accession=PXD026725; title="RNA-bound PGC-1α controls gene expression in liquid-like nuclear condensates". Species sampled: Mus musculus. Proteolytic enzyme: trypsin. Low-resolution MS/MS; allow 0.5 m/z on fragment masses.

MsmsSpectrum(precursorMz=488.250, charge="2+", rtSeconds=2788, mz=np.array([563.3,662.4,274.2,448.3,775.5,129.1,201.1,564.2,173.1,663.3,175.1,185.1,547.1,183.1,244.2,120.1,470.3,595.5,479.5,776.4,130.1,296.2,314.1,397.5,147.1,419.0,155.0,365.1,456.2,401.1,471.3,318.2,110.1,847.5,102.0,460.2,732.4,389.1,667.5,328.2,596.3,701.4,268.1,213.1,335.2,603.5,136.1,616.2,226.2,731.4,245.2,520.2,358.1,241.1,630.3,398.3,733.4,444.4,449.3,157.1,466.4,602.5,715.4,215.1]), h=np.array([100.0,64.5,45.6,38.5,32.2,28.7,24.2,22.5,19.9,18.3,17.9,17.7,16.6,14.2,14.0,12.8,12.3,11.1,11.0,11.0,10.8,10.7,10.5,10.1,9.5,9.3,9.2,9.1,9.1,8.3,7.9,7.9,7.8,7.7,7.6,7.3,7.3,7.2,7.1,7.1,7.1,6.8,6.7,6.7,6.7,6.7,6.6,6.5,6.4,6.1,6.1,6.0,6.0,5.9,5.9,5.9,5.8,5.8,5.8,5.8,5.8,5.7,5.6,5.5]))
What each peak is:
- y1, 175.1
- y2, 335.2
- y3, 448.3
- y4, 563.3
- y5, 662.4
- y6, 775.5
- b2, 201.1
- b3, 314.1
- y1-18, 157.1
- y2-17, 318.2
- b2-18, 183.1
- b3-18, 296.2
- a1, 102.0
- a2, 173.1
- parent-18^2, 479.5
- y3 13C, 449.3
- y4 13C, 564.2
- y5 13C, 663.3
- y6 13C, 776.4
Peptide call: EALVDLC[Carbamidomethyl]R
Confidence: near certain
PTMs: carbamidomethylation on C7
Elemental formula: C40H70N12O14S
Theoretical neutral mass: 974.4855 Da
Cleavages seen: 6 of 7
Residues the ladder does not order: E1-A2